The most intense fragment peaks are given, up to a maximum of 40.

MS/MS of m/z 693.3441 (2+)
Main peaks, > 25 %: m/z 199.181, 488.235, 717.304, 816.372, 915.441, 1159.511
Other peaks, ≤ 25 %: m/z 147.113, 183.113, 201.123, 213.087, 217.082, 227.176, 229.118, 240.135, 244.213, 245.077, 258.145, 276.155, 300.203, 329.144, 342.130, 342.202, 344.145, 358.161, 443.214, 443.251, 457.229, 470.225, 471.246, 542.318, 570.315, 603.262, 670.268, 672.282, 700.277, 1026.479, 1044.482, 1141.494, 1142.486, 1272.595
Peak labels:
y1: 147.113
a2: 199.181
int(LD-CO): 201.123
int(DP): 213.087
int(DE-CO): 217.082
b2: 227.176
int(LD): 229.118
int(DE): 245.077
y2-H2O: 258.145
y2: 276.155
int(VND): 329.144
int(PDE): 342.130
b3: 342.202
int(DEV): 344.145
int(LDE): 358.161
int(DEVV): 443.214
a4: 443.251
int(LDEV): 457.229
y4-H2O: 470.225
b4: 471.246
y4: 488.235
a5: 542.318
b5: 570.315
y5: 603.262
y6-NH3: 700.277
y6: 717.304
y7: 816.372
y8: 915.441
y9-H2O: 1026.479
y9: 1044.482
y10-H2O: 1141.494
y10-NH3: 1142.486
y10: 1159.511
y11: 1272.595
Best candidate: ILDEVVNDPDEK (99%)
Formula: C59H96N14O24 | Precursor mass error: +1.1 ppm | Share of listed intensity explained: 96% | Bond coverage: 10 of 11 | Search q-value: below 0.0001

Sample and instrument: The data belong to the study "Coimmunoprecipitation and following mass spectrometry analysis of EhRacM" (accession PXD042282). Organism of origin: Entamoeba histolytica HM-1:IMSS. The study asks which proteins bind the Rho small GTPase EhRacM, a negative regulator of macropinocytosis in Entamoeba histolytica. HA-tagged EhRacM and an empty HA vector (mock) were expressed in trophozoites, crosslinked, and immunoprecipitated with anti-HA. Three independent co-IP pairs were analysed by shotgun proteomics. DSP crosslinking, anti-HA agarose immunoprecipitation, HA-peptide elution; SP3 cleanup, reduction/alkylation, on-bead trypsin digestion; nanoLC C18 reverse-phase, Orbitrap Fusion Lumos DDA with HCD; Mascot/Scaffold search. For digestion, trypsin was used. Measurements were performed with Orbitrap Fusion Lumos as the instrument.